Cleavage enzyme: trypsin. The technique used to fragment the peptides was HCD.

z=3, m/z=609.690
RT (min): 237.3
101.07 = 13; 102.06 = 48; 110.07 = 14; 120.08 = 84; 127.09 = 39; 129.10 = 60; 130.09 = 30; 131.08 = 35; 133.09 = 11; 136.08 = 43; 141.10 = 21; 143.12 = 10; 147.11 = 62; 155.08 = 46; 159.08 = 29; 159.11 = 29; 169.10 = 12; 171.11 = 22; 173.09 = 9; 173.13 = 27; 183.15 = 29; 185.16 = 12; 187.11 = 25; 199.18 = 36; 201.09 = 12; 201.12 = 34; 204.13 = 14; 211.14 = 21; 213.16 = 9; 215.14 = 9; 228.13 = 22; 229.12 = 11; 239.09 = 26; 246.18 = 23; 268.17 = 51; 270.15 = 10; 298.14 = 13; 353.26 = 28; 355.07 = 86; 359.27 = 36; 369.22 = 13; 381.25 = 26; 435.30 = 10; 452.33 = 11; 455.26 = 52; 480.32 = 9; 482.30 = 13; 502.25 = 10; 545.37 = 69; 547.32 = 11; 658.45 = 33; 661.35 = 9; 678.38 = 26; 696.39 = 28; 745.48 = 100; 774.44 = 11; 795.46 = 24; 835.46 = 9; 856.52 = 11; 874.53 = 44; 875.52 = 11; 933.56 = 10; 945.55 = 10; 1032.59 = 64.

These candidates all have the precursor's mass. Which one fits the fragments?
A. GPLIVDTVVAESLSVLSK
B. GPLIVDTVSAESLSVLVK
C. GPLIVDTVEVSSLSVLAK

B, that is, GPLIVDTVSAESLSVLVK. Matches among the b and y ions: 8 for A, 15 for B and 8 for C.

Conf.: 0.99
Interpreted peaks:
immonium E	102.06
a2	127.09
y1-H2O	129.10
y1-NH3	130.09
internal SA-CO	131.08
y1	147.11
b2	155.08
internal SA	159.08
internal VS-CO	159.11
internal VS-H2O	169.10
internal AE-CO	173.09
internal TV-CO	173.13
internal PL-CO	183.15
internal IV-CO	185.16
internal VS	187.11
internal AE	201.09
internal TV	201.12
internal PL	211.14
internal IV	213.16
y2	246.18
b3	268.17
a4	353.26
y3	359.27
b4	381.25
a5	452.33
b5	480.32
y5	545.37
y6	658.45
b7-H2O	678.38
b7	696.39
y7	745.48
b8	795.46
y8-H2O	856.52
y8	874.53
y9	945.55
y10	1032.59